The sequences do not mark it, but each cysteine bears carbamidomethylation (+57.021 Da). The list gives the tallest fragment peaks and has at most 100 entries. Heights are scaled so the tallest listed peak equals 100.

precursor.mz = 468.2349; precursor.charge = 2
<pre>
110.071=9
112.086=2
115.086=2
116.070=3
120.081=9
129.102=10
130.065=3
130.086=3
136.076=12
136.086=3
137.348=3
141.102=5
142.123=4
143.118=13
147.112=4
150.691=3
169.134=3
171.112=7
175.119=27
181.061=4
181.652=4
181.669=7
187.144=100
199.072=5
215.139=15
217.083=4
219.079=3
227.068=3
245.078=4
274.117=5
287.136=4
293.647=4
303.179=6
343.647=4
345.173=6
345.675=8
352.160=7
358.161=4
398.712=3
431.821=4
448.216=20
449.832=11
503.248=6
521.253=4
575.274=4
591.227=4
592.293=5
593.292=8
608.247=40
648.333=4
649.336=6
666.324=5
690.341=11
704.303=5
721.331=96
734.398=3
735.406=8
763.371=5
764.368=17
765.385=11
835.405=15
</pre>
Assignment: TILCGSER - 98%
Formula: C37H66N12O14S; Calculated monoisotopic mass: 934.4542 Da; Mass error: +1.1 ppm; Order not fixed by the main ion series: T1-I2, G5-E7
Ions assigned:
175.119,y1
448.216,y4
608.247,y5
721.331,y6
215.139,b2
287.136,y2-NH3
704.303,y6-NH3
352.160,y6-H2O^2+
187.144,a2
199.072,internal SE-H2O
217.083,internal SE
112.086,imm R-NH3

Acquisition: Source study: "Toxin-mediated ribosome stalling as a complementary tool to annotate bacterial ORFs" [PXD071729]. The material is from Mycobacterium tuberculosis H37Rv. Digested with trypsin. Tandem mass spectra were obtained on Orbitrap Eclipse.